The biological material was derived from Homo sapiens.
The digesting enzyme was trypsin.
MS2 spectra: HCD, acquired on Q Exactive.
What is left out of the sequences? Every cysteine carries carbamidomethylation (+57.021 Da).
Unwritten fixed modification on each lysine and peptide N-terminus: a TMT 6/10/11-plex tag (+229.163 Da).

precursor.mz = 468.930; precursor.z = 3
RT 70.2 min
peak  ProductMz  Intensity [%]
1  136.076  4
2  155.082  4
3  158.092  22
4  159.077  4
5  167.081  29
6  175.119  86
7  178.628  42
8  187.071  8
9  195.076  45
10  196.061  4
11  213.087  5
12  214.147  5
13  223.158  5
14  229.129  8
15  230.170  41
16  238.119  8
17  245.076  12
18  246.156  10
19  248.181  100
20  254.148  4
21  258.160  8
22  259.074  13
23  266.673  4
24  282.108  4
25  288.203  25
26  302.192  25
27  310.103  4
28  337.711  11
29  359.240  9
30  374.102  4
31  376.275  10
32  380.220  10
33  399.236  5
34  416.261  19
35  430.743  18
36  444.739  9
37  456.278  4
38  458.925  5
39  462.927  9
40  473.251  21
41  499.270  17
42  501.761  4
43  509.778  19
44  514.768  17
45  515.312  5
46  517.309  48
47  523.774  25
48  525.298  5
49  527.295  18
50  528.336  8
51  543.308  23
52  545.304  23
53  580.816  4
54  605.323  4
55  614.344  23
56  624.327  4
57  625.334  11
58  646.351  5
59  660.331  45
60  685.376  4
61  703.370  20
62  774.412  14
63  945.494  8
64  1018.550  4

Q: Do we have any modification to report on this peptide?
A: Nope.

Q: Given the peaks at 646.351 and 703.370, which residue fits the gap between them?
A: Difference 57.019, in line with glycine (G) (residue mass 57.021).

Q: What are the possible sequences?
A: RSSAAGEGTLAR
Assignment confidence: 0.99

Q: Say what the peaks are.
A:
158.092 → y1-NH3
175.119 → y1
229.129 → y2-NH3
230.170 → tag ion
246.156 → y2
359.240 → y3
380.220 → b6 2+
444.739 → b7 2+
456.278 → b2-NH3
462.927 → precursor-H2O 3+
473.251 → b8 2+
514.768 → b9-H2O 2+
517.309 → y5
523.774 → b9 2+
543.308 → b3-NH3
614.344 → b4-NH3
646.351 → y6
685.376 → b5-NH3
703.370 → y7
774.412 → y8
945.494 → b8

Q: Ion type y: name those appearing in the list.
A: y1, y2, y3, y5, y6, y7 and y8.

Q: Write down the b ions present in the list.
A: b6, b7, b8 and b9.